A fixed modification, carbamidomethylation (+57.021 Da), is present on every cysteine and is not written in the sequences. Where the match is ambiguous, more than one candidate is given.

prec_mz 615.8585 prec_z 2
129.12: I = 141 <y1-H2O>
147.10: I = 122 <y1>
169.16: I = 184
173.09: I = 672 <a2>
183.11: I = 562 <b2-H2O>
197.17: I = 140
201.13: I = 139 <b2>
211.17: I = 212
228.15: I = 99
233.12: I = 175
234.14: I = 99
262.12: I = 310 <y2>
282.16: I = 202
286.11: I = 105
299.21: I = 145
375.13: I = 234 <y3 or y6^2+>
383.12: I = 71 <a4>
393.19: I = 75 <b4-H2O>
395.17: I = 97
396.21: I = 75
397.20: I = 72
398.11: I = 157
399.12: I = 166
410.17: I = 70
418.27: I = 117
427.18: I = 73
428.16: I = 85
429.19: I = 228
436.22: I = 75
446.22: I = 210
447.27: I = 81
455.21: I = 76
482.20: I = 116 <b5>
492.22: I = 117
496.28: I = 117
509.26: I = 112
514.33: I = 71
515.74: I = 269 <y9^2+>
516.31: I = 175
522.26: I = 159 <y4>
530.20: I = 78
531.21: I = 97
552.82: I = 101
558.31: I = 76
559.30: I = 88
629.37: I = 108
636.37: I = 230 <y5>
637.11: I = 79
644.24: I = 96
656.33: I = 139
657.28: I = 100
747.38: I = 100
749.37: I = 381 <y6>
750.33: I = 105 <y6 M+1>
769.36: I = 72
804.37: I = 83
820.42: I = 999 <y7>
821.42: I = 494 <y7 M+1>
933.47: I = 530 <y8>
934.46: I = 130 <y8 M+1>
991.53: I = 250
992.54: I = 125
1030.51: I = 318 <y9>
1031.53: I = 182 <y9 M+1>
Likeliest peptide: SLPLALNFIDK
How sure: 0.99
Modifications: none | Precursor mass error: +0.4 ppm | Backbone bonds with an ion: 8 of 10 | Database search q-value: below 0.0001 | Protein's organism: Trichodesmium erythraeum | Measured neutral mass: 1229.702 Da | Order not shown by the fragments: S1-L2, F8-I9

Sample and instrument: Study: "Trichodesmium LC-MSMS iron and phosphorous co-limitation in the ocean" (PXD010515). Source species: Trichodesmium erythraeum IMS101. Conditions of this sample: strain: IMS101. Digest: trypsin. Spectra from Orbitrap Fusion. Expect fragment mass errors of up to 0.5 m/z.